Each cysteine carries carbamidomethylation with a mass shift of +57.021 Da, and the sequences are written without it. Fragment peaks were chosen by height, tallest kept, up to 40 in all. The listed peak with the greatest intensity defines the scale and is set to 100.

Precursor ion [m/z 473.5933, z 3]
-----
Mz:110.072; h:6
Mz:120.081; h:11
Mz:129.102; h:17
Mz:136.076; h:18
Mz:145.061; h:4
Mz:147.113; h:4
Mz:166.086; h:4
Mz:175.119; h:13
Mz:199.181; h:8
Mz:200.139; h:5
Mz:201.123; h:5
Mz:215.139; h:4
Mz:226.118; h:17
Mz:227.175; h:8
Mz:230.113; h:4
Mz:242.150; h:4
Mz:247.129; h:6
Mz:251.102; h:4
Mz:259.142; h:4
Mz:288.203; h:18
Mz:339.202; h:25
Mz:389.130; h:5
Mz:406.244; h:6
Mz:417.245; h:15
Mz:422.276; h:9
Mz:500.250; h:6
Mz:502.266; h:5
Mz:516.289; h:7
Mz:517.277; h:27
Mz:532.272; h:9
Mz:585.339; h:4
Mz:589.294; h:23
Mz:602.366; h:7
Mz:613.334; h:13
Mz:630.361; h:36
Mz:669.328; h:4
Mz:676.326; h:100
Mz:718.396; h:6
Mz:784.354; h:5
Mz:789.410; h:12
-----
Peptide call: KYPQLISGDEIR
Probability: 0.99
Formula: C63H103N17O20 | Precursor mass error: +1.1 ppm | Precursor neutral mass: 1417.758 Da | Order not shown by the fragments: K1-Q4
Matched peaks: 136.076 (imm(Y)) | 145.061 (int. SG) | 175.119 (y1+) | 199.181 (int. LI-CO) | 201.123 (int. IS) | 226.118 (int. PQ) | 227.175 (int. LI) | 242.150 (int. QL) | 259.142 (b4++) | 288.203 (y2+) | 339.202 (int. PQL) | 389.130 (int. SGDE) | 417.245 (y3+) | 500.250 (b4-NH3+) | 502.266 (int. YPQL) | 517.277 (b4+) | 532.272 (y4+) | 589.294 (y5+) | 602.366 (a5+) | 613.334 (b5-NH3+) | 630.361 (b5+) | 676.326 (y6+) | 789.410 (y7+)

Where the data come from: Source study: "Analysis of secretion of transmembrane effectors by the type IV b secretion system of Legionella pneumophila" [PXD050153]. This sample is of Legionella pneumophila origin. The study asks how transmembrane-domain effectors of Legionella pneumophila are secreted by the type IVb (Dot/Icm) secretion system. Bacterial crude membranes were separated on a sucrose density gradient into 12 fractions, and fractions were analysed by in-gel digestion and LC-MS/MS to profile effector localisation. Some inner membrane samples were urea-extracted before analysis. The proteins were cleaved with trypsin. These are HCD spectra acquired on Q Exactive.